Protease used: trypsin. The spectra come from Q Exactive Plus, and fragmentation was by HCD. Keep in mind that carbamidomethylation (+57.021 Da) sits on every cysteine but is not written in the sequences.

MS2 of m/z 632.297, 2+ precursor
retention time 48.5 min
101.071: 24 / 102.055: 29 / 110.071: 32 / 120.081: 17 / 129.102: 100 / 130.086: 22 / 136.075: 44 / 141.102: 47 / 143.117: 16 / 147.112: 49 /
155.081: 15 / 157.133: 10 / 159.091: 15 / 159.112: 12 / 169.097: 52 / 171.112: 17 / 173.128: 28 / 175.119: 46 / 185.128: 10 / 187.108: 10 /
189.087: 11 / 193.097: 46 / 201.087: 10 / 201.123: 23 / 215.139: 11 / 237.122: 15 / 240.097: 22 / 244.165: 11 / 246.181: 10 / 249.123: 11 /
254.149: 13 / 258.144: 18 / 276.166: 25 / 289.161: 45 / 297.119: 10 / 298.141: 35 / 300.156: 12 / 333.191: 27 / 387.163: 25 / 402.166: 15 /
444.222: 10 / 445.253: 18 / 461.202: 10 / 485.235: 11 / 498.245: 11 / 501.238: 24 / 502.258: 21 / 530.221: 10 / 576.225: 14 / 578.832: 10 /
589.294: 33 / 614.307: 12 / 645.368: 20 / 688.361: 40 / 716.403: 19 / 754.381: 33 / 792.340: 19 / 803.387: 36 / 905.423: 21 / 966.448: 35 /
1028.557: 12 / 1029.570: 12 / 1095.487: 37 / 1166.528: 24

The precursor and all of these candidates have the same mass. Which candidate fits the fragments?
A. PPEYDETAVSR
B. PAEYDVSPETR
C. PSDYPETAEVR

B, that is, PAEYDVSPETR.

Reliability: confident, 99%
Annotated peaks: 102.055 imm. E; 136.075 imm. Y; 141.102 a2; 169.097 b2; 175.119 y1; 276.166 y2; 298.141 b3; 461.202 b4; 485.235 y4-NH3; 502.258 y4; 576.225 b5; 589.294 y5; 688.361 y6; 803.387 y7; 966.448 y8; 1095.487 y9; 1166.528 y10